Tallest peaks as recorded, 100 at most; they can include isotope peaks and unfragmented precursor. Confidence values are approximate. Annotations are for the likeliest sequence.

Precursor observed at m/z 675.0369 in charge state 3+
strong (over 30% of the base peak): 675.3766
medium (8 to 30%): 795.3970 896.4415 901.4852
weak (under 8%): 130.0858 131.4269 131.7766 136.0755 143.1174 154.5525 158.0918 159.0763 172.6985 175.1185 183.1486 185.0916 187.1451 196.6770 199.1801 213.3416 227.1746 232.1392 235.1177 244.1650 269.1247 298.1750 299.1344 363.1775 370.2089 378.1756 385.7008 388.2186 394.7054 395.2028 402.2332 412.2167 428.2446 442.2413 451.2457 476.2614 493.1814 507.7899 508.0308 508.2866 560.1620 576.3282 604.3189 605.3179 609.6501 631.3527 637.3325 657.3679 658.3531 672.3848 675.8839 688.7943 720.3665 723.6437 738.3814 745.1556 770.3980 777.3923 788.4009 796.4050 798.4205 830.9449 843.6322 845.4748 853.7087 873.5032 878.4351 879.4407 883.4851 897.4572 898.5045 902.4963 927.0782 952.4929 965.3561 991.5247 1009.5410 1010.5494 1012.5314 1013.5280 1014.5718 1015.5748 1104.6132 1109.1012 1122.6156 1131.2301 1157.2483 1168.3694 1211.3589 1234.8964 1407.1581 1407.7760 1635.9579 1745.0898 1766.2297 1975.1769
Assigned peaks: immonium Y = 136.0755; y1-NH3 = 158.0918; internal TG = 159.0763; y1 = 175.1185; internal PS = 185.0916; internal LL-CO = 199.1801; internal LL = 227.1746; y2 = 232.1392; internal PH = 235.1177; internal PSL = 298.1750; b4 = 363.1775; y3-NH3 = 378.1756; b9-H2O²⁺ = 385.7008; b9²⁺ = 394.7054; b10-H2O²⁺ = 442.2413; b10²⁺ = 451.2457; b5 = 476.2614; b11²⁺ = 507.7899; y4 = 508.2866; a7 = 576.3282; b7 = 604.3189; b7+i = 605.3179; y5 = 637.3325; y6-H2O = 720.3665; y6 = 738.3814; b9-H2O = 770.3980; y7-H2O = 777.3923; b9 = 788.4009; y7 = 795.3970; y7+i = 796.4050; y8-H2O = 878.4351; y8-H2O+i = 879.4407; b10-H2O = 883.4851; y8 = 896.4415; b10 = 901.4852; b10+i = 902.4963; y9-H2O = 991.5247; y9 = 1009.5410; y9+i = 1010.5494; b11 = 1014.5718; b11+i = 1015.5748; y10-H2O = 1104.6132; y10 = 1122.6156
Candidates: {"GPHALGAPSLLLTGTQ(deam)LYGR": "confident, 99%"}
Modified residues: deamidation on Q16; Elemental formula: C91H147N25O27; Calculated monoisotopic mass: 2022.0898 Da; Matched intensity: 40%; Protein match: Integrin alpha-IIb (ITGA2B, P08514); Species: Homo sapiens; Order not shown by the fragments: G1-A4, G6-A7, P8-S9, L17-Y18

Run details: Source organism: Homo sapiens. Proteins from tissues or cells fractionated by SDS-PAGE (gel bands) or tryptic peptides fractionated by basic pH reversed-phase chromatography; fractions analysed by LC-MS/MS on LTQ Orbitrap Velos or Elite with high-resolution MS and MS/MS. The sample: clinical group: histologically normal; time: adult; material: platelets; extract: SDS-PAGE gel protein fractionation; method: gel fractionation, LTQ Orbitrap Elite; fraction: 04. The digestion used trypsin. These are HCD spectra.